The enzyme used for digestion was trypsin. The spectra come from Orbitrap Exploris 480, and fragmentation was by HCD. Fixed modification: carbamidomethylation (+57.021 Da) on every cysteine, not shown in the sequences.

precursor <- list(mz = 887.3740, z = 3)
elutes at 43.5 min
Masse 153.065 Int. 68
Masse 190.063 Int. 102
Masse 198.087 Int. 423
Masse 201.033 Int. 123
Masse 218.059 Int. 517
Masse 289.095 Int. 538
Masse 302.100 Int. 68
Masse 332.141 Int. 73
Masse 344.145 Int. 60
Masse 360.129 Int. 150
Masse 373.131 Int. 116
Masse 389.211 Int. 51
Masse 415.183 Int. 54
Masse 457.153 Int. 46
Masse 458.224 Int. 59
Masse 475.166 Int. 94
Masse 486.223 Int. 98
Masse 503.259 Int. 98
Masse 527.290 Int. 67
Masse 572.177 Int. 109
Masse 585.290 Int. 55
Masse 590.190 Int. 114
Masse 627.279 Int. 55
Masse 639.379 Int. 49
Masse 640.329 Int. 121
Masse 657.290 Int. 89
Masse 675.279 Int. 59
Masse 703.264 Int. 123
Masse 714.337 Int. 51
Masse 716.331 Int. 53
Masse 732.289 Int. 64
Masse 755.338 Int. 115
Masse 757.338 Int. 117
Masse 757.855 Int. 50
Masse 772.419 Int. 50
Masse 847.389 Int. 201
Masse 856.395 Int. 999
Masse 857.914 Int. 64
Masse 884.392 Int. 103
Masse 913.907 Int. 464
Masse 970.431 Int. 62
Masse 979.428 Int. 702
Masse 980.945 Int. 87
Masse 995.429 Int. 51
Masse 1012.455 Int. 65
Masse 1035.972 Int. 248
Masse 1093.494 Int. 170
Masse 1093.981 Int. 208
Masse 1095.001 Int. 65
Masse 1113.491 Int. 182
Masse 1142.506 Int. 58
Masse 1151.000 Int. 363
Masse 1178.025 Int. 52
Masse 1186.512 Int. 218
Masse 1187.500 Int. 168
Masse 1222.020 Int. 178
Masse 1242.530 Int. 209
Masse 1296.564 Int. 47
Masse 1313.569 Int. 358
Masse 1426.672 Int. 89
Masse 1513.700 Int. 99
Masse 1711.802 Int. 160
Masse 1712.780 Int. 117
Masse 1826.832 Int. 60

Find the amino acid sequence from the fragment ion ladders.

At charge 3+, a precursor m/z of 887.3740 gives a neutral mass of 2659.100 Da.

With water plus a proton (19.018) as the starting point, the y ladder from the C-terminus reads:
y? 389.211: +370.193 = a gap (residues unknown)
y? 503.259: +114.048 = N
y? 640.329: +137.070 = H
y? 755.338: +115.009 = D
y? 884.392: +129.054 = E
y? 1012.455: +128.063 = Q
y? 1113.491: +101.036 = T
y? 1242.530: +129.039 = E
y? 1313.569: +71.039 = A
y? 1426.672: +113.103 = L/I
y? 1513.700: +87.028 = S
y? 1711.802: +198.102 = a gap that could be P + T
y? 1826.832: +115.030 = D
The last y ion falls 833.28 short of MH+, which corresponds to a gap (residues unknown)

b ladder as read from the N-terminus, with a proton (1.007) as the base:
b2 218.059: +217.052 = a gap that could be C(+57.02) + G
b3 289.095: +71.036 = A
b4 360.129: +71.034 = A
b5 475.166: +115.037 = D
b6 590.190: +115.024 = D
b7 703.264: +113.074 = L/I

Given the precursor mass, the b ion at 703.264 and the y ion at 1826.832 break bonds that are 131.02 apart: M

What the steps support is [gap 217.052]AADDLMD[gap 198.102]SLAETQEDHN[gap 370.193]; they leave the rest open. L = Leu or Ile.

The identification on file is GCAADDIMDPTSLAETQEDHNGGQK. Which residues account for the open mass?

The gap of 217.052 is GC(cam), calculated 217.052.
The gap of 198.102 is PT, calculated 198.100.
The gap of 370.193 is GGQK, calculated 370.196.
The whole peptide comes to 2659.113 Da, against 2659.100 measured.

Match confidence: 99%
Annotation: 389.211 y4 | 503.259 y5 | 640.329 y6 | 755.338 y7 | 884.392 y8 | 1012.455 y9 | 1113.491 y10 | 1242.530 y11 | 1313.569 y12 | 657.290 y12^2+ | 1426.672 y13 | 1513.700 y14 | 757.338 y14^2+ | 1711.802 y16 | 856.395 y16^2+ | 1826.832 y17 | 913.907 y17^2+ | 979.428 y18^2+ | 1035.972 y19^2+ | 1093.494 y20^2+ | 1151.000 y21^2+ | 1186.512 y22^2+ | 1222.020 y23^2+ | 218.059 b2 | 289.095 b3 | 360.129 b4 | 475.166 b5 | 590.190 b6 | 703.264 b7 | 486.223 y5-NH3 | 995.429 y9-NH3 | 1296.564 y12-NH3 | 847.389 y16-H2O^2+ | 970.431 y18-H2O^2+ | 1142.506 y21-NH3^2+ | 1178.025 y22-NH3^2+ | 457.153 b5-H2O | 572.177 b6-H2O | 190.063 a2 | 675.279 a7 | 302.100 int(ADD) | 344.145 int(DDI) | 415.183 int(ADDI)